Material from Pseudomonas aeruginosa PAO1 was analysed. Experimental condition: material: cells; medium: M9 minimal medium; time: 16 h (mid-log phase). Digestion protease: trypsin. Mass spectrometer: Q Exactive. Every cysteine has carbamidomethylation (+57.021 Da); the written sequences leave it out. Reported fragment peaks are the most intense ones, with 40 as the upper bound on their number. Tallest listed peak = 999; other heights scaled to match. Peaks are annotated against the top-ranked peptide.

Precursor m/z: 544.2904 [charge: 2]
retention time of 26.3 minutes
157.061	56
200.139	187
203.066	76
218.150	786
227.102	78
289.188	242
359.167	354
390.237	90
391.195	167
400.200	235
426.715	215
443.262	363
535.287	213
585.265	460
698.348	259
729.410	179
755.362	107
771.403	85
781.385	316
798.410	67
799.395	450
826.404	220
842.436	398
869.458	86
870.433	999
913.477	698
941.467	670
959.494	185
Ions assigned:
218.150	y2
289.188	y3
390.237	y4
729.410	y7
443.262	y8++
203.066	b2
359.167	b3
585.265	b5
698.348	b6
799.395	b7
400.200	b7++
870.433	b8
941.467	b9
200.139	y2-H2O
781.385	b7-H2O
391.195	b7-H2O++
426.715	b8-H2O++
771.403	a7
842.436	a8
913.477	a9
535.287	parent-H2O++
227.102	PE internal
Possible identities:
* SDRPELTAAK (prob. 99%)
Intensity explained: 91%; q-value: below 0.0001; Protein match: Electron transfer flavoprotein subunit alpha (etfA, Q9HZP7); Organism: Pseudomonas aeruginosa; Measured neutral mass: 1086.566 Da; Stretches of unproven order: S1-D2, P4-E5